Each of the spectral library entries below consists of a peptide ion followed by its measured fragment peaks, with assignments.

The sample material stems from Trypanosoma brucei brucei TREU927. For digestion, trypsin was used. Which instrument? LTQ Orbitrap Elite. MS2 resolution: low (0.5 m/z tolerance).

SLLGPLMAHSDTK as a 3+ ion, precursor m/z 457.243
- 173.06|15 a2
- 174.11|1
- 175.12|1
- 201.12|9 b2
- 240.14|1
- 248.22|4 y2
- 272.17|3
- 276.58|3
- 314.26|3 b3
- 325.99|1
- 371.30|1
- 374.36|2
- 383.48|2
- 385.21|1
- 390.55|3
- 394.62|5
- 395.36|2
- 397.27|1
- 400.62|3
- 403.83|5
- 404.78|1
- 409.84|2
- 411.03|1
- 428.39|1
- 429.32|2
- 435.22|2
- 438.15|1
- 439.26|4
- 440.41|1
- 441.74|3
- 442.54|1
- 445.43|4
- 446.45|1
- 447.64|5
- 448.50|5
- 450.39|2
- 451.26|10
- 490.18|1
- 500.36|2 y9 2+
- 512.21|1
- 528.88|30 y10 2+
- 546.37|4
- 547.45|2
- 552.25|2
- 559.34|2
- 560.36|1
- 561.66|3
- 562.38|1
- 565.62|3
- 569.35|1
- 572.61|3
- 576.34|2
- 577.53|1
- 585.47|100 y11 2+
- 586.32|2
- 598.70|1
- 641.39|2
Confidence: 99%

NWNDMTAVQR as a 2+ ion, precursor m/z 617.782
- 273.13|20 a2
- 284.17|17 b2-NH3
- 301.12|37 b2
- 303.16|26 y2
- 390.31|12
- 402.40|28 y3
- 442.44|11
- 473.34|26 y4
- 500.36|11
- 509.29|14
- 523.41|10
- 525.53|11
- 530.35|16 b4
- 552.25|13
- 553.45|15
- 560.61|33
- 565.87|21
- 570.34|12
- 574.40|32 y5
- 575.52|11 y5 isotope
- 576.83|11
- 580.50|11
- 584.90|13
- 586.01|14
- 587.44|30
- 591.60|10
- 593.52|9
- 594.63|14
- 595.57|13
- 596.61|18
- 597.52|9
- 598.63|14
- 599.59|17
- 600.51|54
- 601.58|26
- 602.42|100
- 603.21|27
- 605.34|17
- 606.18|10
- 608.10|54
- 609.06|65 prec-H2O 2+
- 661.31|10 b5
- 673.35|9
- 705.47|19 y6
- 739.99|15
- 745.38|9 b6-NH3
- 759.76|12
- 760.67|8
- 776.14|12
- 795.31|9
- 804.62|79
- 810.71|10
- 820.53|43 y7
- 821.44|9 y7 isotope
- 823.53|11
- 824.59|9
- 846.70|10
- 869.94|18
- 915.48|9 b8-NH3
- 917.51|9 y8-NH3
- 934.54|80 y8
- 935.54|28 y8 isotope
- 990.67|9
- 1049.75|11
Confidence: 99%

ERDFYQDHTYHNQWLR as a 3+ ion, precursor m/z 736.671
- 401.31|4 b3
- 427.52|8 y6 2+
- 523.59|5
- 532.53|9
- 559.09|6
- 565.44|5
- 573.64|8
- 574.86|10
- 579.11|7
- 587.98|18 b9-H2O 2+
- 596.79|9 b9 2+
- 597.55|3
- 602.41|4 y4
- 619.01|26 y9-H2O 2+
- 620.07|6
- 627.08|4
- 628.01|46 y9 2+
- 628.84|8
- 635.36|4
- 655.87|5
- 668.60|4
- 669.53|8
- 670.61|4
- 678.44|5 b10 2+
- 688.05|27
- 693.85|39 y15 3+
- 694.59|4
- 706.36|4
- 711.40|4 b5
- 716.36|21 y5
- 717.40|7 y5 isotope
- 718.65|10
- 719.59|12
- 722.88|4
- 724.97|100
- 725.69|28
- 728.10|3
- 795.32|4
- 853.53|19 y6
- 854.43|11 y6 isotope
- 856.41|3
- 858.79|3
- 868.42|12
- 874.61|3
- 904.54|7 y13 2+
- 936.41|8 b7-H2O
- 937.45|8
- 938.30|3
- 952.11|4
- 953.30|13
- 954.44|31 b7
- 955.44|14 b7 isotope
- 956.43|6
- 961.24|4
- 962.11|4
- 963.10|5
- 999.60|4
- 1009.19|4
- 1010.14|4
- 1016.58|15 y7
- 1017.64|12
- 1018.57|5
- 1117.67|10 y8
- 1118.55|5 y8 isotope
Confidence: 99%

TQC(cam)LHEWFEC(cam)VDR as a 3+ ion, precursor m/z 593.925
- 230.11|9 b2
- 272.16|8 y2-H2O
- 290.15|6 y2
- 389.22|5 y3
- 428.27|9
- 464.35|6
- 478.32|9 b7 2+
- 493.60|4
- 529.04|4
- 530.11|4
- 530.85|4
- 537.60|12
- 538.23|5
- 542.97|6
- 548.35|4
- 549.29|20 y4
- 550.33|9 y4 isotope
- 551.62|10 b8 2+
- 556.51|8
- 560.33|8
- 566.24|5
- 567.94|8
- 571.17|4
- 572.21|4
- 573.31|5
- 576.47|17
- 577.51|6
- 578.83|6
- 580.38|4
- 581.23|4
- 582.38|9
- 583.04|4
- 584.12|7
- 585.43|12
- 586.39|3
- 607.65|6
- 616.68|7
- 623.10|10
- 639.48|15 y9 2+
- 660.34|4 y5-H2O
- 677.53|8
- 678.31|21 y5
- 679.34|7 y5 isotope
- 686.88|6
- 696.08|15 y10 2+
- 697.01|8
- 705.84|5
- 753.30|6
- 754.10|4
- 755.66|11
- 767.20|7
- 768.16|5
- 776.10|100 y11 2+
- 776.98|33
- 778.03|4
- 784.50|3
- 803.61|5
- 806.18|4
- 825.41|9 y6
- 826.50|5 y6 isotope
- 831.77|4
- 840.37|3
- 955.50|7 b7
- 975.50|9
Confidence: 99%